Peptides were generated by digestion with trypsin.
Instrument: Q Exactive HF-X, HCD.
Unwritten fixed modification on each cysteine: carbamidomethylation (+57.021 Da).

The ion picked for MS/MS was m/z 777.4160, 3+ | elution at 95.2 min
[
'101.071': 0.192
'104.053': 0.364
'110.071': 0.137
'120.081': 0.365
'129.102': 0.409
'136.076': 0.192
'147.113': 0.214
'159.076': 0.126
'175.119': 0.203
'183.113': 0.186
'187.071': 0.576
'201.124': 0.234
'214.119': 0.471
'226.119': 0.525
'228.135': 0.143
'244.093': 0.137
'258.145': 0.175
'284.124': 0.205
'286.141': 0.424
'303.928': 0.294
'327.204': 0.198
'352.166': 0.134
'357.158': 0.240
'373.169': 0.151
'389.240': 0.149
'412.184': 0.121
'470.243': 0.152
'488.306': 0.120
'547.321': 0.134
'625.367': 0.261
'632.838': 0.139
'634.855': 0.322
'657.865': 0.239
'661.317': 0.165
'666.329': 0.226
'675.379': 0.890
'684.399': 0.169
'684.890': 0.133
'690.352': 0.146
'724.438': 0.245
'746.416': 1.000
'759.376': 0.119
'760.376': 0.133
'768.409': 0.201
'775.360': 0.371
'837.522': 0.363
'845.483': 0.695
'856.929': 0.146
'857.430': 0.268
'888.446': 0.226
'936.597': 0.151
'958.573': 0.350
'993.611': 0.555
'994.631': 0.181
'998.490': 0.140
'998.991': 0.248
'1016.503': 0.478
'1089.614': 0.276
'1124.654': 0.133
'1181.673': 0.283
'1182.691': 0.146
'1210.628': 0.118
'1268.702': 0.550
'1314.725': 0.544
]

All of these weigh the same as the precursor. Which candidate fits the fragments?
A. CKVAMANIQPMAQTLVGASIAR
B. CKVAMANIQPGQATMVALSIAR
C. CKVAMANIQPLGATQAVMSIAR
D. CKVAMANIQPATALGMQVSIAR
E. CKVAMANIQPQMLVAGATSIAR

E, peptide CKVAMANIQPQMLVAGATSIAR.

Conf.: probable
Fragment annotation:
101.071 → Q immonium
104.053 → M immonium
175.119 → y1
228.135 → int(VAG)
357.158 → int(PQM)
470.243 → int(PQML)
547.321 → y5
657.865 → y13^2+
661.317 → b6
675.379 → y7
746.416 → y8
775.360 → b7
845.483 → y9
888.446 → b8
958.573 → y10
998.490 → b9-H2O
1016.503 → b9
1089.614 → y11
1314.725 → y13